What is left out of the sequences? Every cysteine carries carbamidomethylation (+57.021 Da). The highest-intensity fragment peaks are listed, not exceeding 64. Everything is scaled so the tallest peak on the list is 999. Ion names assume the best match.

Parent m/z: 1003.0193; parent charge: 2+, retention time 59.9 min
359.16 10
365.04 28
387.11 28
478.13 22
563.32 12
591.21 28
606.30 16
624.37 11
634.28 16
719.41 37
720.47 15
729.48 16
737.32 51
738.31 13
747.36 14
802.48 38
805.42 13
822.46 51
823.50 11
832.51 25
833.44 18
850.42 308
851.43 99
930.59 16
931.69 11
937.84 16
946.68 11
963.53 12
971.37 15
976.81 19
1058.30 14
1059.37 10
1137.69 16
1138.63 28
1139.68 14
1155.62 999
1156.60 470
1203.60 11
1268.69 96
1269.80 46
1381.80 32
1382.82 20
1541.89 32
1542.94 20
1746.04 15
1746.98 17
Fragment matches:
- y7, 802.48
- y10 +PQQ, 1155.62
- y11 +I, 1268.69
- y12 +L, 1381.80
- y13 +C, 1541.89
- b6, 737.32
- b7 +I, 850.42
- b10 +PQQ, 1203.60
- y10-NH3, 1138.63
- b5-H2O, 606.30
- b6-H2O, 719.41
- b7-H2O, 832.51
- a7, 822.46
- b6 13C, 738.31
- b7 13C, 851.43
- y10-NH3 13C, 1139.68
- y10 13C, 1156.60
- y11 13C, 1269.80
- y12 13C, 1382.82
- y13 13C, 1542.94
Peptide call: MKGFCLIPQQSINEAIR (confidence 0.99)
PTMs: only the fixed ones
Monoisotopic mass: 2004.0285 Da
Precursor error: -2.2 ppm
Intensity explained: 85%
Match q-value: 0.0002
Residues whose order the peaks leave open: M1-F4, P8-Q10, S11-R17

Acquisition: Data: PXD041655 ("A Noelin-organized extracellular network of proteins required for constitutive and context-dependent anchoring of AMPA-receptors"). The study's record names Mus musculus and Rattus norvegicus. Sample details: method: Orbitrap Elite, nanoLC-MS/MS, CID top-10, positive; genotype: wild type; treatment: affinity purification with anti-GluA1-4 antibody mix. Enzyme: trypsin. The fragmentation method was CID. Fragments were measured at unit resolution, so match them within 0.5 m/z.